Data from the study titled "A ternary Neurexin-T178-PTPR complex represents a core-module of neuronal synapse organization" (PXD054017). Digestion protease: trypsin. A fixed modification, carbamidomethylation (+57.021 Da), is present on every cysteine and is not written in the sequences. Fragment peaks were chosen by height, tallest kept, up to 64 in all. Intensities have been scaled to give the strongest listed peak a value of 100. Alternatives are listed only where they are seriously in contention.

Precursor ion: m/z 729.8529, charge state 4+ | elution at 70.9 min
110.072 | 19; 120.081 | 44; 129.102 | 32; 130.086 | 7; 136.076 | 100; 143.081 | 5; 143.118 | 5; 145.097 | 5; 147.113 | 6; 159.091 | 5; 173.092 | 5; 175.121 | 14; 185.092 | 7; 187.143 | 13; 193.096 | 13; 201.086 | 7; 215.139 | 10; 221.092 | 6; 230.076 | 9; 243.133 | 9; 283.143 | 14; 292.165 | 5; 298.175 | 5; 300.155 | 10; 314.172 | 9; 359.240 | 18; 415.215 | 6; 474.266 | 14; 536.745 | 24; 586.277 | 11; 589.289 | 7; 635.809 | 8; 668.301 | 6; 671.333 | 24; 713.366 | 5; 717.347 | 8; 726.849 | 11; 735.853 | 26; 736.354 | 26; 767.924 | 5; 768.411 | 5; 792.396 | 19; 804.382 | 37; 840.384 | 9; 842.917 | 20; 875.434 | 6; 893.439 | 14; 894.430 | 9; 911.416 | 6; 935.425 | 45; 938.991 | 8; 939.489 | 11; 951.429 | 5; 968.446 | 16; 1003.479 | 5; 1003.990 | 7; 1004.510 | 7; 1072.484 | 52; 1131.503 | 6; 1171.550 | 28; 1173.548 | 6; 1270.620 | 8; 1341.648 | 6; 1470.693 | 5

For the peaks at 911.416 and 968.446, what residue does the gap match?
Gap: 57.030 | Match: glycine (G) | Residue mass: 57.021

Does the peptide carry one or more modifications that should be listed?
None to report.

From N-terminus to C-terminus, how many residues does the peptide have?
Residue count: 26.

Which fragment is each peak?
y1 +R 175.121 | y3 +LA 359.240 | y4 +D 474.266 | y5 +D 589.289 | y6 +Q 717.347 | y7 +S 804.382 | y8 +M 935.425 | y9 +H 1072.484 | y9(2+) 536.745 | y10 +V 1171.550 | y10(2+) 586.277 | y11 +V 1270.620 | y11(2+) 635.809 | y12 +A 1341.648 | y12(2+) 671.333 | y13 +E 1470.693 | y13(2+) 735.853 | y14(2+) +L 792.396 | y15(2+) +T 842.917 | y16(2+) +T 893.439 | y18(2+) +GY 1003.479 | b2 +YK 292.165 | b5 +DNF 668.301 | b7 +TA 840.384 | b8 +A 911.416 | b9 +G 968.446 | b10 +Y 1131.503 | y13-H2O(2+) 726.849 | b9-NH3 951.429 | internal AA 143.081 | internal TA-CO 145.097 | internal TA 173.092 | internal TL-CO 187.143 | internal GY-CO 193.096 | internal EA 201.086 | internal TL 215.139 | internal GY 221.092 | internal DN 230.076 | internal LE 243.133 | internal EAV 300.155 | internal LEA 314.172 | internal TLEA 415.215 | Imm-H 110.072 | Imm-F 120.081 | Imm-Y 136.076 | y13(2+) isotope 736.354

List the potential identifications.
1. YKDNFTAAGYTTLEAVVHMSQDDLAR - confident

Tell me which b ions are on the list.
b2, b5, b7, b8, b9 and b10.